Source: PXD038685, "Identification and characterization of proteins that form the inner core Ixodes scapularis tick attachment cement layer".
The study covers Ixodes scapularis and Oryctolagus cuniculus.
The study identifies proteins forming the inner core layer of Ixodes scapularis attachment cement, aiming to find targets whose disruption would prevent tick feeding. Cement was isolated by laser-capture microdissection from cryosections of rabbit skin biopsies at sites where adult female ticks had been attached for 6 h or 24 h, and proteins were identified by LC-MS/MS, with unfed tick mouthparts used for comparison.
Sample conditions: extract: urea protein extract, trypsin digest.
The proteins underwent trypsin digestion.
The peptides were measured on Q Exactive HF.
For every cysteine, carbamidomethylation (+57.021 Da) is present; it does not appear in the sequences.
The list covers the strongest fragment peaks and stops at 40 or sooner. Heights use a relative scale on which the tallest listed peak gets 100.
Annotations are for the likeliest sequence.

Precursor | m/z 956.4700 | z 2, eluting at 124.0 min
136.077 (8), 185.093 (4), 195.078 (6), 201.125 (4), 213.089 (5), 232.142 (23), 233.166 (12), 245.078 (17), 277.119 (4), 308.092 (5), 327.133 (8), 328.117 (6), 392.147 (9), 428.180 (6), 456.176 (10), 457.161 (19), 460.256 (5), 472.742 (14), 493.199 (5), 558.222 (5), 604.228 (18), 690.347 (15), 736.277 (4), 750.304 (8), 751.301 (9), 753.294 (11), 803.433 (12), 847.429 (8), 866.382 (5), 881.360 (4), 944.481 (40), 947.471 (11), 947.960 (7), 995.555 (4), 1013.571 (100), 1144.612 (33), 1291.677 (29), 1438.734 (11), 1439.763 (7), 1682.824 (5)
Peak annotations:
mz,ion
232.142,y(2) +GR
460.256,y(4) +LD
690.347,y(6) +TE
803.433,y(7) +I
1013.571,y(9) +PI
1144.612,y(10) +M
1291.677,y(11) +F
1682.824,y(14) +DEF
995.555,y(9)-H2O
213.089,b(2)-NH3
327.133,b(3)-H2O
328.117,b(3)-NH3
456.176,b(4)-H2O
457.161,b(4)-NH3
604.228,b(5)-NH3
751.301,b(6)-NH3
881.360,b(7)-H2O
947.471,prec-H2O++
947.960,prec-NH3++
245.078,internal DE
277.119,internal EF
392.147,internal DEF
493.199,internal TDEF
Best match: QTDEFFMPIITELDGR
Estimated confidence: 99%
Modified residues: none
Precursor error: +8.9 ppm
Backbone bonds with an ion: 8 of 15
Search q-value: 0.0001